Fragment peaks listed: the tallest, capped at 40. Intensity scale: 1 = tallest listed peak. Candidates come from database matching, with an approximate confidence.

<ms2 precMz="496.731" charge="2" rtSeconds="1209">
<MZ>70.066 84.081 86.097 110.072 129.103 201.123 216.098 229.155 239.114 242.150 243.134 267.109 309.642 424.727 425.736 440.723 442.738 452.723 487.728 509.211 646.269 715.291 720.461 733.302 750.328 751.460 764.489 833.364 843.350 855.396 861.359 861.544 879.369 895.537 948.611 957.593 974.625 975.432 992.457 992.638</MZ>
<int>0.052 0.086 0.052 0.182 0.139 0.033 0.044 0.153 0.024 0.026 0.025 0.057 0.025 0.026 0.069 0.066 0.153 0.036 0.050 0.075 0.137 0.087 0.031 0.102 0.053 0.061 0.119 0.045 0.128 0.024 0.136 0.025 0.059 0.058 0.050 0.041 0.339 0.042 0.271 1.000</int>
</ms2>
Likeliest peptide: HENGAHSQL
Match confidence: very strong
Modifications: none
Formula: C40H61N15O15
Calculated monoisotopic mass: 991.4472 Da
Protein match: T-box transcription factor TBX4 (TBX4, P57082)
Location: 305-313
Taxon: Homo sapiens
Observed mass: 991.447 Da
Matched peaks: 992.457 prec; 110.072 immonium H; 646.269 b6; 861.359 b8; 843.350 b8-H2O; 733.302 b7; 715.291 b7-H2O; 509.211 b5; 267.109 b2; 86.097 immonium L/I; 487.728 prec-H2O^2; 833.364 a8; 242.150 y2-H2O; 243.134 y2-NH3; 855.396 y8; 239.114 a2

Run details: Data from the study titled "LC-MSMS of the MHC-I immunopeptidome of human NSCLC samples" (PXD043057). Source species: Homo sapiens. Conditions of this sample: material: lung tumor tissue; clinical group: non-small cell lung carcinoma; extract: MHC class I immunoprecipitation (W6/32), eluted peptides. Keep in mind that nobody digested this sample with a protease before measuring it. Measurements were performed with orbitrap as the instrument.